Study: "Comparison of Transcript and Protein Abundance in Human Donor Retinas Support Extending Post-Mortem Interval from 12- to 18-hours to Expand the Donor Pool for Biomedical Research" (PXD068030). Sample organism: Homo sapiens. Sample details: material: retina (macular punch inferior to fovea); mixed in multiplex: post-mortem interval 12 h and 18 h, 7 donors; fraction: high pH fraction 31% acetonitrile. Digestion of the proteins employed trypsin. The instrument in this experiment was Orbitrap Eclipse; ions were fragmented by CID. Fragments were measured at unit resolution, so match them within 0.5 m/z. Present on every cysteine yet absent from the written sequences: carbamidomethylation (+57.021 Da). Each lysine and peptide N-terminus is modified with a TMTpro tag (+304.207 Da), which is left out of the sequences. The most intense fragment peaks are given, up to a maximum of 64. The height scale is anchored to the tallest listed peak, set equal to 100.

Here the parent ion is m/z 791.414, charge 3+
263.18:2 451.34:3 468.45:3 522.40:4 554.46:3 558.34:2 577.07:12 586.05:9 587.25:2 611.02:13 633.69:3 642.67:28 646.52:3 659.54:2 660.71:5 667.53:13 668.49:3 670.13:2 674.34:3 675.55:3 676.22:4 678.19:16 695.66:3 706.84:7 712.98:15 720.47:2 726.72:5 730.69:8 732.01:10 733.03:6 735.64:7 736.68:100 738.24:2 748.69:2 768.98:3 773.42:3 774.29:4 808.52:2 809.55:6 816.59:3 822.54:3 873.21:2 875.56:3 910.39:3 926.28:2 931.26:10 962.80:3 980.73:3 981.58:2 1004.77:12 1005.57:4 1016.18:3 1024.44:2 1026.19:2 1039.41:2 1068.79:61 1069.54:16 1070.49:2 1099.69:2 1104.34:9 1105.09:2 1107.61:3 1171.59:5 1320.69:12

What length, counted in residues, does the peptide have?
It contains 17 residues.

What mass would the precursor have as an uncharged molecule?
Computed: 2371.220 Da. Method: (m/z − 1.00728) × 3.

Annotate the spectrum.
910.39 (y7); 1039.41 (y8 +E); 577.07 (y9++ +L); 659.54 (b3 +QIL); 822.54 (b4 +Y); 1107.61 (b7 +LGD); 611.02 (b8++ +L); 667.53 (b9++ +L); 732.01 (b10++ +E); 931.26 (b13++ +TCH); 1004.77 (b14++ +F); 1068.79 (b15++ +Q); 1104.34 (b16++ +A); 736.68 (b16+++)

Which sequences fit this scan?
QILYLGDLLETCHFQAF, 99%

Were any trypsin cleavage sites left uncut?
Count: 0.

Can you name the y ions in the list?
y7, y8 and y9.